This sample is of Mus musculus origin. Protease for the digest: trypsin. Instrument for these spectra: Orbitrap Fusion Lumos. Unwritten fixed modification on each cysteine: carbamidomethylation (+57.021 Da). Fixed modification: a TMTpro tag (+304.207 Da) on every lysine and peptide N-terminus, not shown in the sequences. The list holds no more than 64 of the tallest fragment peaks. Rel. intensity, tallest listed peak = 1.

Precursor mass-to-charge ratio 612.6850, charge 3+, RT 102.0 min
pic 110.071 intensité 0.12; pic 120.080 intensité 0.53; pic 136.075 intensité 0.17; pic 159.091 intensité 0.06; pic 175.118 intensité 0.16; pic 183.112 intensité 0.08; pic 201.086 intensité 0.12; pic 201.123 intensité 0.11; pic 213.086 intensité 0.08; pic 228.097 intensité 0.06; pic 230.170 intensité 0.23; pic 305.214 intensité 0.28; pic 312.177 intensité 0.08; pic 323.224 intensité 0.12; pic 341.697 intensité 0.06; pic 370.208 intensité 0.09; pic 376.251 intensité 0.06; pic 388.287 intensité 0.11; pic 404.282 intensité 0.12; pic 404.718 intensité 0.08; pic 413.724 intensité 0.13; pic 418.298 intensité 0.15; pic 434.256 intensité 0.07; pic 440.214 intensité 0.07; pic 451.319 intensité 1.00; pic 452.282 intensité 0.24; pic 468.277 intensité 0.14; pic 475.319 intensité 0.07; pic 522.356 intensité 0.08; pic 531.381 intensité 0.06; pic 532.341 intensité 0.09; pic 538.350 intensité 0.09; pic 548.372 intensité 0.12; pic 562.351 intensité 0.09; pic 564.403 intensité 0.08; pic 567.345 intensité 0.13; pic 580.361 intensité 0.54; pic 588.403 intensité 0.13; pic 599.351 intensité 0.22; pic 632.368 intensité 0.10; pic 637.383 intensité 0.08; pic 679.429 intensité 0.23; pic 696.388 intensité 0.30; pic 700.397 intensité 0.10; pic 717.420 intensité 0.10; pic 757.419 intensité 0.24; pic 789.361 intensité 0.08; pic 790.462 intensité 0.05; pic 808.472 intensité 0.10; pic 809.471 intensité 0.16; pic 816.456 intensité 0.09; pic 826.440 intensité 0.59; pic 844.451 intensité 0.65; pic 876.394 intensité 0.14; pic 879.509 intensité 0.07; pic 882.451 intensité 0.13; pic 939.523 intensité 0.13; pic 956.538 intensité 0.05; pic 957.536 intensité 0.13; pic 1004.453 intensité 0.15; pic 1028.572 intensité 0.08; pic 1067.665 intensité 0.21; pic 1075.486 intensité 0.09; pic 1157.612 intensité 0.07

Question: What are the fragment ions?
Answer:
m/z 451.319: y1 +K
m/z 580.361: y2 +E
m/z 679.429: y3 +V
m/z 808.472: y4 +E
m/z 879.509: y5 +A
m/z 452.282: b1 +F
m/z 599.351: b2 +F
m/z 700.397: b3 +T
m/z 757.419: b4 +G
m/z 844.451: b5 +S
m/z 957.536: b6 +L
m/z 1028.572: b7 +A
m/z 1157.612: b8 +E
m/z 562.351: y2-H2O
m/z 790.462: y4-H2O
m/z 826.440: b5-H2O
m/z 939.523: b6-H2O
m/z 816.456: a5
m/z 183.112: internal SL-H2O
m/z 201.086: internal AE
m/z 201.123: internal SL
m/z 120.080: immonium F
m/z 305.214: cleaved tag

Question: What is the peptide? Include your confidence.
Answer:
* FFTGSLAEVEK 99%